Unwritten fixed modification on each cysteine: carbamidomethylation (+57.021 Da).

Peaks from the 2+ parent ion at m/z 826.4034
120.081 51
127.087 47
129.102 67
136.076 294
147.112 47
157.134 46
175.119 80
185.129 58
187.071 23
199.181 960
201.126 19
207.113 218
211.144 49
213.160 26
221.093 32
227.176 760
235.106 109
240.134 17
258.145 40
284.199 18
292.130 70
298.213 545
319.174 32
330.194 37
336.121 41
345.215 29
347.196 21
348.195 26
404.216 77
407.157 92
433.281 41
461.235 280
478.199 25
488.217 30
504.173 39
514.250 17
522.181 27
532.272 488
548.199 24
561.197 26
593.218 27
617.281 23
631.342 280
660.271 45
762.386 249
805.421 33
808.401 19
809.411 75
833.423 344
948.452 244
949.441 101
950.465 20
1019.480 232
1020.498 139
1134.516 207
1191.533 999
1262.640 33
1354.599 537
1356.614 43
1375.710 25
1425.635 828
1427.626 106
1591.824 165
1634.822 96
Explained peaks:
ion	m/z
y1 +K	147.11
y3 +AE	347.20
y4 +G	404.22
y5 +G	461.24
y6 +A	532.27
y7 +V	631.34
y8 +M	762.39
y9 +A	833.42
y10 +D	948.45
y11 +A	1019.48
y12 +D	1134.52
y13 +G	1191.53
y14 +Y	1354.60
y15 +A	1425.64
b2 +II	227.18
b3 +A	298.21
y1-H2O	129.10
y2-H2O	258.15
a2	199.18
internal IA-CO	157.13
internal IA	185.13
internal DA	187.07
internal AY-CO	207.11
internal YG	221.09
internal AY	235.11
internal AYG	292.13
internal YGD	336.12
internal IAY	348.20
internal AYGD	407.16
Y immonium	136.08
Rank 1: IIAYGDADAMVAGGAEK (confident)
PTMs: none; Chemical formula: C71H114N18O25S; Calculated monoisotopic mass: 1650.7923 Da; Precursor error: -0.0 ppm; Share of listed intensity explained: 84%; Cleavages seen: 14 of 16; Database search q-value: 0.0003; Stretches of unproven order: A15-E16

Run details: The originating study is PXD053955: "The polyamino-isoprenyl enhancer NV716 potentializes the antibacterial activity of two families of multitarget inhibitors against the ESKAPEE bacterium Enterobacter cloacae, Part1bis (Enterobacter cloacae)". Origin (species): Enterobacter cloacae. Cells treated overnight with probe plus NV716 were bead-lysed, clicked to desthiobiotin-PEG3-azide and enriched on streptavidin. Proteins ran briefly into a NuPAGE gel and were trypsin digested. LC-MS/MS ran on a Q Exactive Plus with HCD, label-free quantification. Conditions of this sample: strain: ATCC 23355; material: cell lysate; extract: streptavidin enrichment of click-labelled proteins. The protease here was trypsin. Mass spectrometer used: Q Exactive Plus. The peak lists were processed by MaxQuant, which moves fragments of known charge to their 1+ m/z.